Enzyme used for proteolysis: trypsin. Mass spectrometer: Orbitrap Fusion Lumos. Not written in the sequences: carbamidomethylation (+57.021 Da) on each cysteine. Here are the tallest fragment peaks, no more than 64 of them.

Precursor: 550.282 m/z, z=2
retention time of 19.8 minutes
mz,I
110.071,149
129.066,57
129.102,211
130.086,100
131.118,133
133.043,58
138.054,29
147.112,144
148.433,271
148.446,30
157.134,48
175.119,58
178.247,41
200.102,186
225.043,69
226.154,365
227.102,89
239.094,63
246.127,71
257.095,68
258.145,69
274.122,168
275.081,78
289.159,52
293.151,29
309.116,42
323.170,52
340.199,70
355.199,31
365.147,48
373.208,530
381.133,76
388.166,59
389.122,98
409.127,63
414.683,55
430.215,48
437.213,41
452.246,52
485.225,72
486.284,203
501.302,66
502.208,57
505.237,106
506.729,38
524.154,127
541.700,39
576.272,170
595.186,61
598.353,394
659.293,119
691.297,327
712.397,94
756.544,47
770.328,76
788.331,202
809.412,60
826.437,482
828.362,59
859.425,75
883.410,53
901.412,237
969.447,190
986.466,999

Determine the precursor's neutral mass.
1098.549 Da, where the mass equals 2 times (m/z − 1.00728).

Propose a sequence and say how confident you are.
ICNNPKPEK
ID confidence: 99%

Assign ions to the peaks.
y1-H2O 129.102; y1-NH3 130.086; C(cam) immonium 133.043; y1 147.112; int PK 226.154; int PE 227.102; a2 246.127; y2-H2O 258.145; b2 274.122; int CN 275.081; int NPK 340.199; y3-H2O 355.199; y3 373.208; b3 388.166; int CNN 389.122; int PKPE 452.246; y8-NH3++ 485.225; y4 501.302; b4 502.208; y5 598.353; y6 712.397; y7-NH3 809.412; y7 826.437; y8-NH3 969.447; y8 986.466

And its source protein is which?
Peptidase M12B domain-containing protein (g.35356, A0A1B6GBD3, Cuerna arida), residues 995 to 1003; the same sequence is also encoded elsewhere (other genes: 1).

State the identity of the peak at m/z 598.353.
Peak at m/z 598.353, assigned y5: the last 5 residues (PKPEK), charge 1+.